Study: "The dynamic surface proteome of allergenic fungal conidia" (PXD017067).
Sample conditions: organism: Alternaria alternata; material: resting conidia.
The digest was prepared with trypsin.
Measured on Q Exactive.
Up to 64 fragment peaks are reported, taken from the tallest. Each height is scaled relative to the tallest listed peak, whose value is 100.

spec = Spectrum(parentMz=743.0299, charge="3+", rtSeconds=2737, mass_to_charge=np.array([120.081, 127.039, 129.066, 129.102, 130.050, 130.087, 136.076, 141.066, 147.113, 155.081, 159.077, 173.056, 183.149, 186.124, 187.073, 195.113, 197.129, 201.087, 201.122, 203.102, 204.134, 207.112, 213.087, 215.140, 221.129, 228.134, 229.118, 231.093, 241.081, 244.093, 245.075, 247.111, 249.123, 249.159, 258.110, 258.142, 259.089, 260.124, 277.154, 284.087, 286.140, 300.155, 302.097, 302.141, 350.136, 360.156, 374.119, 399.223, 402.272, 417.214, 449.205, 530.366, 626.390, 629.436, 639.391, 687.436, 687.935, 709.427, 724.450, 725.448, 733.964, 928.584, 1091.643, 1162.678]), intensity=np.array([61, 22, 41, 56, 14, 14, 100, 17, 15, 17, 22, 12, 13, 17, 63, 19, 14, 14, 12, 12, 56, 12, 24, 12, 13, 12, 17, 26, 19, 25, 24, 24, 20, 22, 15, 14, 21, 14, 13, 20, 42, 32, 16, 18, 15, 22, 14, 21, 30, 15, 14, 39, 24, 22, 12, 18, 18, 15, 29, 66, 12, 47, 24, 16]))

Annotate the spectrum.
m/z 147.113: y1+
m/z 204.134: y2+
m/z 402.272: y4+
m/z 530.366: y5+
m/z 629.436: y6+
m/z 928.584: y9+
m/z 1091.643: y10+
m/z 1162.678: y11+
m/z 129.066: b2+
m/z 258.110: b3+
m/z 129.102: y1-H2O+
m/z 130.087: y1-NH3+
m/z 186.124: y2-H2O+
m/z 244.093: int GEG
m/z 284.087: int EGD-H2O
m/z 300.155: int GEL
m/z 302.097: int EGD
m/z 350.136: int YGE
m/z 374.119: int DEE
m/z 399.223: int GELV
m/z 449.205: int FTEA
m/z 120.081: Imm-F
m/z 136.076: Imm-Y

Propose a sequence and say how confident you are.
AGEGDEEFTEAYGELVKVVGK (confidence 99%)

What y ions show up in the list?
y1, y2, y4, y5, y6, y9, y10 and y11.

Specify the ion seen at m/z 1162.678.
What appears at m/z 1162.678 is y11+, namely the last 11 residues (AYGELVKVVGK), charge 1+.

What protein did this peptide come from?
L30e-like protein (AA0117_g3834, A0A177DUT5, Alternaria alternata), residues 196 to 216.